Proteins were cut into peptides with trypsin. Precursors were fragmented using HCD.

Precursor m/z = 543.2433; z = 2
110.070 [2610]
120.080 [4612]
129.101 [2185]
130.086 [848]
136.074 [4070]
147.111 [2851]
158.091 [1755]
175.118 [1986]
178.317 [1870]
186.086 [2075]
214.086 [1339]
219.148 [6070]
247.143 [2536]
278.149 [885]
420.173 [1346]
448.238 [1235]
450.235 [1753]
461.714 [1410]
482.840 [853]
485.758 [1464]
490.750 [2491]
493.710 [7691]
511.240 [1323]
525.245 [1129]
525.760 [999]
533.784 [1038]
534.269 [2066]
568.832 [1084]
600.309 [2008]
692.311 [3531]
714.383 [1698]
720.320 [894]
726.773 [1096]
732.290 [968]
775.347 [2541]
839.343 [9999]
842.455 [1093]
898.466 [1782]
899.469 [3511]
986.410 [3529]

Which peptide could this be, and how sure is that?
VFM[Oxidation]EDEATK
Chance of being right: 0.99

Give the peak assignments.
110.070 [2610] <?>
120.080 [4612] <imm(F)>
129.101 [2185] <y1-H2O>
130.086 [848] <y1-NH3>
136.074 [4070] <?>
147.111 [2851] <y1>
158.091 [1755] <?>
175.118 [1986] <?>
178.317 [1870] <?>
186.086 [2075] <?>
214.086 [1339] <?>
219.148 [6070] <a2>
247.143 [2536] <b2>
278.149 [885] <?>
420.173 [1346] <y7²⁺>
448.238 [1235] <y4>
450.235 [1753] <?>
461.714 [1410] <?>
482.840 [853] <?>
485.758 [1464] <?>
490.750 [2491] <?>
493.710 [7691] <y8²⁺>
511.240 [1323] <prec-CH4SO²⁺>
525.245 [1129] <?>
525.760 [999] <?>
533.784 [1038] <?>
534.269 [2066] <?>
568.832 [1084] <?>
600.309 [2008] <?>
692.311 [3531] <y6>
714.383 [1698] <?>
720.320 [894] <?>
726.773 [1096] <?>
732.290 [968] <?>
775.347 [2541] <y7-CH4SO>
839.343 [9999] <y7>
842.455 [1093] <?>
898.466 [1782] <?>
899.469 [3511] <?>
986.410 [3529] <y8>